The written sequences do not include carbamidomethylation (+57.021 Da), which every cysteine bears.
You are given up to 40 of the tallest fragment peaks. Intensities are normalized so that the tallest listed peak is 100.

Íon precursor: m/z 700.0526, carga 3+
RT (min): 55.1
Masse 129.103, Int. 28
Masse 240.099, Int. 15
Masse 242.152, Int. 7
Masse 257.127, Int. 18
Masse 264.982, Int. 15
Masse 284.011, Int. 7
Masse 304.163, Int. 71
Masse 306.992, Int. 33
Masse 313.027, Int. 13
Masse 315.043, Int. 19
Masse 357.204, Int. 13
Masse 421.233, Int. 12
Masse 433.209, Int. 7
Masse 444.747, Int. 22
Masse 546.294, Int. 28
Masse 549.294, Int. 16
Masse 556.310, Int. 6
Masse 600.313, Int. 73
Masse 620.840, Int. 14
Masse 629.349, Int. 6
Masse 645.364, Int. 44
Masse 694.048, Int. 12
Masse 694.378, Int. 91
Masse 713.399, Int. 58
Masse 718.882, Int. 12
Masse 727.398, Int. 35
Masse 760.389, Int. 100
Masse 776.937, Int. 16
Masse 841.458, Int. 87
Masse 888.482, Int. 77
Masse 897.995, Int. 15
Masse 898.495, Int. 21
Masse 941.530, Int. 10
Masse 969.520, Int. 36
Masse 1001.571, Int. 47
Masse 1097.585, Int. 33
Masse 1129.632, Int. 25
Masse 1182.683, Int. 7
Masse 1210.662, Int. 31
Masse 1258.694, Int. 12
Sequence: RLNSELQQQLKDVLEER (0.99)
Modified residues: none; Chemical formula: C88H152N28O31; Calculated mass: 2097.1178 Da; Bonds covered: 11 of 16; Protein match: RalBP1-associated Eps domain-containing protein 1 (REPS1, Q96D71); Observed mass: 2097.136 Da; Residues whose order the peaks leave open: R1-E5, E16-R17
Peak assignments: 304.163 = y2+, 433.209 = y3+, 546.294 = y4+, 645.364 = y5+, 760.389 = y6+, 888.482 = y7+, 444.747 = y7++, 1001.571 = y8+, 1129.632 = y9+, 629.349 = y10++, 600.313 = b5+, 713.399 = b6+, 357.204 = b6++, 841.458 = b7+, 421.233 = b7++, 969.520 = b8+, 1097.585 = b9+, 549.294 = b9++, 1210.662 = b10+, 727.398 = b12++, 776.937 = b13++, 897.995 = b15++, 556.310 = y9-H2O++, 620.840 = y10-NH3++, 718.882 = b12-NH3++, 941.530 = a8+, 694.048 = precursor-H2O+++, 694.378 = precursor-NH3+++, 242.152 = int. LQ, 257.127 = int. QQ, 898.495 = b15++ 13C

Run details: Organism of origin: Homo sapiens. Which fragmentation method? HCD.